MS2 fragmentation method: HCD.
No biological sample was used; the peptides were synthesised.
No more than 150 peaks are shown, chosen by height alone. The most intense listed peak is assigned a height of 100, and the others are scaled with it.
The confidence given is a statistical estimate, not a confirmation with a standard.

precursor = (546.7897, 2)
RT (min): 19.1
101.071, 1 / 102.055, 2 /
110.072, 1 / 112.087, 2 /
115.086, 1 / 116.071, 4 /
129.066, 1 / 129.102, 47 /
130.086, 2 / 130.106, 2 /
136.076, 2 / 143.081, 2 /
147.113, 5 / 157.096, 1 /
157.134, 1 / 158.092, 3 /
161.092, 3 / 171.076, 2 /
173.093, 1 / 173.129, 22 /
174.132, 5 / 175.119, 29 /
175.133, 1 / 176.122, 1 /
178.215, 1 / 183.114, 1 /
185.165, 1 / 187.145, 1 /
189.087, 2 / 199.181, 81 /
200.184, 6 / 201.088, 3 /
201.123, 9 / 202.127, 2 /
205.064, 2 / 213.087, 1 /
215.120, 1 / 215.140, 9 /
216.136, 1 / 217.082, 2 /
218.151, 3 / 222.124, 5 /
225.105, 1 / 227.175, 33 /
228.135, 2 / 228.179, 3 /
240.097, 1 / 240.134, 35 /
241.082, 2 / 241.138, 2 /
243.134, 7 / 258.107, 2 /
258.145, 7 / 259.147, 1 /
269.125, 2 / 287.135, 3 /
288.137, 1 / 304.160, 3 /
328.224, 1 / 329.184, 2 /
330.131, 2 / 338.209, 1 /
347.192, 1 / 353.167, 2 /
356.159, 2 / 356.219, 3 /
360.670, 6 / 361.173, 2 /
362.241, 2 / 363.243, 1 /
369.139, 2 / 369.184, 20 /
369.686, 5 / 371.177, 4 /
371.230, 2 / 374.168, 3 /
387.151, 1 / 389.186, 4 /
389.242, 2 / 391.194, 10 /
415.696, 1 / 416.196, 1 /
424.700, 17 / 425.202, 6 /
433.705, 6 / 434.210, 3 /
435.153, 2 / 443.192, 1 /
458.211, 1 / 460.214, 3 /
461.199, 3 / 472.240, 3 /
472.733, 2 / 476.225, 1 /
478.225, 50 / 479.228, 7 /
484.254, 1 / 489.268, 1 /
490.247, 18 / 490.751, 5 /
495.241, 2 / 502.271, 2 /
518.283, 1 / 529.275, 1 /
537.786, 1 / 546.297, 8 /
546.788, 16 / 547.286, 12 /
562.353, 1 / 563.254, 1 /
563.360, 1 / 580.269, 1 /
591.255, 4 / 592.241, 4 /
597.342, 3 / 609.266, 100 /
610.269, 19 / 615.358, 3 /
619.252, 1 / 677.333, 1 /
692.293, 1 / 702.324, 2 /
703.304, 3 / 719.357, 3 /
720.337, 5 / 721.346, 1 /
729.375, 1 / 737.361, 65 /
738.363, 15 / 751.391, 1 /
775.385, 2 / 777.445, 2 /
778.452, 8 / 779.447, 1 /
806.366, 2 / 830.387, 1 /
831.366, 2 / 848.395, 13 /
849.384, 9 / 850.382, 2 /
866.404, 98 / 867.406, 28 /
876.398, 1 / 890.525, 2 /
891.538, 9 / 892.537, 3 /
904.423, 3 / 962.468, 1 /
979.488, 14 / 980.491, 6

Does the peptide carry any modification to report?
No, none.

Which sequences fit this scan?
LLEKMSSER [firm, 99%]

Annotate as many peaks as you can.
102.06 (Imm-E); 112.09 (Imm-R-NH3); 158.09 (y1-NH3); 175.12 (y1); 176.12 (y1 M+1); 189.09 (internal-SE-CO); 199.18 (a2); 200.18 (a2 M+1); 215.14 (internal-LE-CO); 217.08 (internal-SE); 227.18 (b2); 228.18 (b2 M+1); 240.13 (internal-EK-H2O); 241.14 (internal-EK-H2O M+1); 243.13 (internal-LE); 258.15 (internal-EK); 259.15 (internal-EK M+1); 287.14 (y2-NH3); 304.16 (y2); 328.22 (a3); 338.21 (b3-H2O); 356.22 (b3); 360.67 (y6-NH3²⁺); 361.17 (y6-NH3²⁺ M+1); 369.18 (y6²⁺); 369.69 (y6²⁺ M+1); 371.18 (internal-EKM-H2O); 371.23 (internal-LEK); 374.17 (y3-NH3); 389.19 (internal-EKM); 391.19 (y3); 424.70 (y7-H2O²⁺); 425.20 (y7-H2O²⁺ M+1); 433.71 (y7²⁺); 434.21 (internal-KMSS); 435.15 (internal-MSSE); 460.21 (y4-H2O); 461.20 (y4-NH3); 478.23 (y4); 479.23 (y4 M+1); 490.25 (y8²⁺); 490.75 (y8²⁺ M+1); 502.27 (internal-LEKM); 537.79 (prec-H2O²⁺); 546.79 (prec²⁺); 547.29 (prec²⁺ M+1); 591.26 (y5-H2O); 592.24 (y5-NH3); 597.34 (b5-H2O); 609.27 (y5); 610.27 (y5 M+1); 615.36 (b5); 719.36 (y6-H2O); 720.34 (y6-NH3); 721.35 (y6-NH3 M+1); 737.36 (y6); 738.36 (y6 M+1); 848.40 (y7-H2O); 849.38 (y7-NH3); 850.38 (y7-NH3 M+1); 866.40 (y7); 867.41 (y7 M+1); 962.47 (y8-NH3); 979.49 (y8); 980.49 (y8 M+1)

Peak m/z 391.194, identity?
Assignment for m/z 391.194: y3, i.e. the last 3 residues (SER), charge 1+.

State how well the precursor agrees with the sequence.
Computed m/z 546.7895, giving +0.3 ppm error.

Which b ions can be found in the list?
b2, b3 and b5.